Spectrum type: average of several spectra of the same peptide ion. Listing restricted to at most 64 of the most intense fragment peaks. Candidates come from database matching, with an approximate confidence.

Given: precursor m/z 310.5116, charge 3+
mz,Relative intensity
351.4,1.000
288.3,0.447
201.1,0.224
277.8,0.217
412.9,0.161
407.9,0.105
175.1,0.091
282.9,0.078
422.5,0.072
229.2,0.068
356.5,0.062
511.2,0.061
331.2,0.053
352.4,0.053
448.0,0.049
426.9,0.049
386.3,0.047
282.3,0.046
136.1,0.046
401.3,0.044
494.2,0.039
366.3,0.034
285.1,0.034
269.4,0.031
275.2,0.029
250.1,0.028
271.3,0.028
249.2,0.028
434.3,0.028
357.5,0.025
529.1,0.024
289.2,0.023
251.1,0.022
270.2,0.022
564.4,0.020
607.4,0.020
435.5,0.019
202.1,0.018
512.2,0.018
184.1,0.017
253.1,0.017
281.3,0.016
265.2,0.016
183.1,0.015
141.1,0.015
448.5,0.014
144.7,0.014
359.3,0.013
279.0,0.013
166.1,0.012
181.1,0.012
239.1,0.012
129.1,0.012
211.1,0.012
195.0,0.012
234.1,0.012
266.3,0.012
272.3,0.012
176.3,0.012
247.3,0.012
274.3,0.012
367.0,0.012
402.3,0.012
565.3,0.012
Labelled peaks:
mz,ion
136.1,imm. Y
175.1,y1
201.1,a2 or y3(2+)
229.2,b2
282.9,y4(2+)
288.3,y2
351.4,y5(2+)
366.3,b3
401.3,y3
402.3,y3 M+1
407.9,y6(2+)
564.4,y4
Putative peptide: DIHYIIR
Confidence in the match: 99%
Calculated monoisotopic mass: 928.5131 Da; Matched intensity: 57%; Bond coverage: 6 of 6; Organism: Escherichia coli

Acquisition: The biological material was derived from Escherichia coli. Tandem mass spectra were obtained by CID. Fragment m/z values are accurate only to about 0.5.